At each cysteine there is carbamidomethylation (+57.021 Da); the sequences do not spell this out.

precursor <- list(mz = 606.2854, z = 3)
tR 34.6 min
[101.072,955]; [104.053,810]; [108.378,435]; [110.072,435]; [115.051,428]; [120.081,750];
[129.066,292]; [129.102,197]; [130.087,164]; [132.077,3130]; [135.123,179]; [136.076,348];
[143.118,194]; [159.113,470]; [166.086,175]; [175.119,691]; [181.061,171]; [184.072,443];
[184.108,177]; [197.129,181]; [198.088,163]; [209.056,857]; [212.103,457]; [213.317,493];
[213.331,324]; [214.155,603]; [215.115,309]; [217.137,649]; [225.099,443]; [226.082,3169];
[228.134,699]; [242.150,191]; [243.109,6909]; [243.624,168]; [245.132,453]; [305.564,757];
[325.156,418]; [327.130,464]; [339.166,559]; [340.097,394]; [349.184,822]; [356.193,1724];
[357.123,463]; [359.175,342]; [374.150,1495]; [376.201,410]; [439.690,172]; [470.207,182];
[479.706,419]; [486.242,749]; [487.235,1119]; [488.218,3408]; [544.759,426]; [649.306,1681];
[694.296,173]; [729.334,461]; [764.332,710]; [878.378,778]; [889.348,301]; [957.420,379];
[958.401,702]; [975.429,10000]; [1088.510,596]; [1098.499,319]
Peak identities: y1 +R = 175.119 | y3 +SS = 349.184 | y4 +H = 486.242 | y4^2 = 243.624 | y5 +Y = 649.306 | y5^2 = 325.156 | y6 +D = 764.332 | y7 +N = 878.378 | y7^2 = 439.690 | y8 +P = 975.429 | y8^2 = 488.218 | y9 +I = 1088.510 | y9^2 = 544.759 | b2 +NQ = 243.109 | b3 +M = 374.150 | b4 +L = 487.235 | b6 +NQ = 729.334 | y8-18 = 957.420 | y8-17 = 958.401 | y8-17^2 = 479.706 | b2-18 = 225.099 | b2-17 = 226.082 | b3-17 = 357.123 | b4-17 = 470.207 | a2 = 215.115 | internal PN-28 = 184.108 | internal PN = 212.103 | internal QI-28 = 214.155 | internal ML-28 = 217.137 | internal LN = 228.134 | internal QI = 242.150 | internal ML = 245.132 | internal PND = 327.130 | internal LNQ = 356.193 | internal MLN = 359.175 | immonium Q = 101.072 | immonium M = 104.053 | immonium H = 110.072 | immonium Y = 136.076
Best match: NQMLNQIPNDYHSSR
How sure: secure
Modifications: none
Calculated monoisotopic mass: 1815.8322 Da
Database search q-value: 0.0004
Source protein: Collagen alpha-1(XII) chain (Col12a1, Q60847)
Location: 2926-2940
Neutral mass: 1815.834 Da
Termini: one end was not made by the enzyme
Order not fixed by the main ion series: N1-Q2, N5-Q6

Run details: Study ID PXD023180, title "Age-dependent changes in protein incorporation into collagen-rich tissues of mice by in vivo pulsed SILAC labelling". Source species: Mus musculus. The proteins underwent trypsin digestion. Fragmentation used: HCD.